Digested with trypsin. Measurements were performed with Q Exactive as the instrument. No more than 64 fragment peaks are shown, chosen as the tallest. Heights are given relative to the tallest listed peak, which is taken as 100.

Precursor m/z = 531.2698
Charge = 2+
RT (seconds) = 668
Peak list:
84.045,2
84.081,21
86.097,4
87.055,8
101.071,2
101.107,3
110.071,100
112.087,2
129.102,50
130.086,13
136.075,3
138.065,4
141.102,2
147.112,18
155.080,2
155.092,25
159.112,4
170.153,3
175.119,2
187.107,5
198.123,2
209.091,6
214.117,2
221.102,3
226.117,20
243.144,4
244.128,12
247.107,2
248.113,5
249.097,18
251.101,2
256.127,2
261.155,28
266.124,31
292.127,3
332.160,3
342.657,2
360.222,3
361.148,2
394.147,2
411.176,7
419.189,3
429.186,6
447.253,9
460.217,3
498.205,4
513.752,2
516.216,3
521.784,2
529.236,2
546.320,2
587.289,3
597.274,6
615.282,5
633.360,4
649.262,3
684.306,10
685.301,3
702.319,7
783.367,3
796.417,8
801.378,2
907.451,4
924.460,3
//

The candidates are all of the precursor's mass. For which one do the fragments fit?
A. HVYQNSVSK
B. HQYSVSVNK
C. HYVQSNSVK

(B)
Tally of matched b and y ions: 1 for A, 13 for B and 3 for C.

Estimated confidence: 0.99
Labelled peaks:
84.045,imm(Q-NH3)
84.081,imm(K-NH3)
87.055,imm(N)
101.071,imm(Q)
101.107,imm(K)
110.071,imm(H)
129.102,y1-H2O
130.086,y1-NH3
136.075,imm(Y)
147.112,y1
159.112,internal-SV-CO
187.107,internal-SV
214.117,internal-VN
243.144,y2-H2O
244.128,y2-NH3
248.113,b2-H2O
249.097,b2-NH3
251.101,internal-YS
261.155,y2
266.124,b2
292.127,internal-QY
342.657,b6-H2O++
360.222,y3
411.176,b3-H2O
429.186,b3
447.253,y4
498.205,b4-H2O
516.216,b4
546.320,y5
587.289,a5
597.274,b5-H2O
615.282,b5
633.360,y6
684.306,b6-H2O
702.319,b6
783.367,b7-H2O
796.417,y7
801.378,b7
907.451,y8-NH3